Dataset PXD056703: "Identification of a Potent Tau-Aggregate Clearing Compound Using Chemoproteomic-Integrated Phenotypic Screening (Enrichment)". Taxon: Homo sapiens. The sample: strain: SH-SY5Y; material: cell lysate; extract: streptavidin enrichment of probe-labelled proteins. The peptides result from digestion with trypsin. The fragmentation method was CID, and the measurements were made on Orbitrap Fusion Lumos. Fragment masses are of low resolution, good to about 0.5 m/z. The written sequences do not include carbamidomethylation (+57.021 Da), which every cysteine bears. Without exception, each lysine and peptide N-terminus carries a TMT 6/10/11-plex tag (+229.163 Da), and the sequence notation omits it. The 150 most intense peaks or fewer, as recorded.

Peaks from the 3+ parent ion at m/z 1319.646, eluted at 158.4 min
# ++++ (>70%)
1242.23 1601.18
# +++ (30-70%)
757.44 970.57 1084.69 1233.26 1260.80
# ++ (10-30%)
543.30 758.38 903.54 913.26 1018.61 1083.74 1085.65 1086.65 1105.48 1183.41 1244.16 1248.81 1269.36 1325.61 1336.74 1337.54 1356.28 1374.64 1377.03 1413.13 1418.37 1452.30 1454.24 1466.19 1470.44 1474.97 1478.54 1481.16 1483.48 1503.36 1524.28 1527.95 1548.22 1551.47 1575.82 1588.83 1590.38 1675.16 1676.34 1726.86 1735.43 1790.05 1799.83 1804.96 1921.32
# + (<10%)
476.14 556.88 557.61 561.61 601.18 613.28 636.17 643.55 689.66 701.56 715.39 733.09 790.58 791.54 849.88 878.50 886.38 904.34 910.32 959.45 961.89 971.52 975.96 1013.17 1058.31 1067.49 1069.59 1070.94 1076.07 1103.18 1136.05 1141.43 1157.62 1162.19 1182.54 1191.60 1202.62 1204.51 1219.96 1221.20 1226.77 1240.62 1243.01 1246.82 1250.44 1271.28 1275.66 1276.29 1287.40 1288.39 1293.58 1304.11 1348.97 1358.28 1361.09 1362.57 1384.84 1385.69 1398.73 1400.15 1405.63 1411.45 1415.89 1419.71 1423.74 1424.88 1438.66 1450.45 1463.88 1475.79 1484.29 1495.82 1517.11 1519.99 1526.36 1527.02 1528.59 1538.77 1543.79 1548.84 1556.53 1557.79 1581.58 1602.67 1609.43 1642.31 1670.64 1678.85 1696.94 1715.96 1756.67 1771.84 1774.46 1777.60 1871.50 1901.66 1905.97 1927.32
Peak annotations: {"543.30": "b7^2+", "757.44": "b4", "758.38": "b4 iso1", "790.58": "y5", "903.54": "y6", "904.34": "y6 iso1", "913.26": "b14^2+", "970.57": "b6 or b15^2+", "1018.61": "y7", "1084.69": "b17^2+", "1141.43": "b18^2+", "1233.26": "b29^3+ or b20-H2O^2+", "1242.23": "b20^2+", "1246.82": "y9", "1276.29": "b30^3+", "1356.28": "b22^2+", "1384.84": "b10", "1385.69": "b10 iso1", "1413.13": "b23^2+", "1470.44": "b24^2+", "1474.97": "y11", "1475.79": "y11 iso1", "1527.95": "b25^2+", "1601.18": "y27^2+", "1790.05": "y14", "1799.83": "y30^2+"}
Sequence: EPWDGRDGELPVEDDIDLSDVELDDLGKDEL
Certainty: probable, 90%
Close rivals: none in contention
Chemical formula: C165[13C]8H268N38[15N]2O65
Share of listed intensity explained: 37%
Protein match: Protein disulfide-isomerase A6 (PDIA6, Q15084)
Residues: 410-440
Protein's organism: Homo sapiens
Stretches of unproven order: P2-D4, G5-D7, G8-L10, P11-D14, D15-D17, S19-D20, V21-E22, G27-E30